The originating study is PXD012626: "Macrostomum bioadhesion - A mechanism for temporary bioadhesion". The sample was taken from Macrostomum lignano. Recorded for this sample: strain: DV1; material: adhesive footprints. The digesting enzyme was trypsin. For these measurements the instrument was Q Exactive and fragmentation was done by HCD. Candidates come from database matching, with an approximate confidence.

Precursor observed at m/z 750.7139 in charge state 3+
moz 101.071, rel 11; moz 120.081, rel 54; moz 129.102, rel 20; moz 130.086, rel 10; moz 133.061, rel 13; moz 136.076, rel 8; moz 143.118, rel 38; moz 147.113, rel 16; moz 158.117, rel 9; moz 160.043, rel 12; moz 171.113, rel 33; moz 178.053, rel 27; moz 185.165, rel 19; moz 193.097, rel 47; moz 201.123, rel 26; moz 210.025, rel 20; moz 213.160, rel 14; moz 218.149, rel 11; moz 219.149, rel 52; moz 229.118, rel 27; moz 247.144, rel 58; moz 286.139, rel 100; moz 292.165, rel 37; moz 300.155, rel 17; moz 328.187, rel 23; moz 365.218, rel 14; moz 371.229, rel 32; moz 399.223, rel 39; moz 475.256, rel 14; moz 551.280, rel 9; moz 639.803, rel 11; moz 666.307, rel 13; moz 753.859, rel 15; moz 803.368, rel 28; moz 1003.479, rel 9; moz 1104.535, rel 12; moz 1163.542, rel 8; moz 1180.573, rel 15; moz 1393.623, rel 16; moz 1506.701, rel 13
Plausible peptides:
  VADLVFVLDSSTSIHDADFAK (almost certain)
Chemical formula: C101H156N24O34 | Mass error: -0.8 ppm | Matched intensity: 78% | Backbone bonds with an ion: 14 of 20 | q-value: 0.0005 | Precursor neutral mass: 2249.120 Da | Residues the ladder does not order: V1-A2, V5-V7, S13-I14, A17-D18
Fragment annotation: 147.113 (y1) | 218.149 (y2) | 365.218 (y3) | 551.280 (y5) | 666.307 (y6) | 803.368 (y7) | 1003.479 (y9) | 1104.535 (y10) | 639.803 (y12 2+) | 1393.623 (y13) | 1506.701 (y14) | 753.859 (y14 2+) | 171.113 (b2) | 286.139 (b3) | 399.223 (b4) | 129.102 (y1-H2O) | 130.086 (y1-NH3) | 201.123 (y2-NH3) | 143.118 (a2) | 371.229 (a4) | 185.165 (int LV-CO) | 213.160 (int LV) | 219.149 (int VF-CO) | 229.118 (int DL) | 247.144 (int VF) | 300.155 (int ADL) | 328.187 (int DLV) | 475.256 (int DLVF) | 120.081 (imm. F)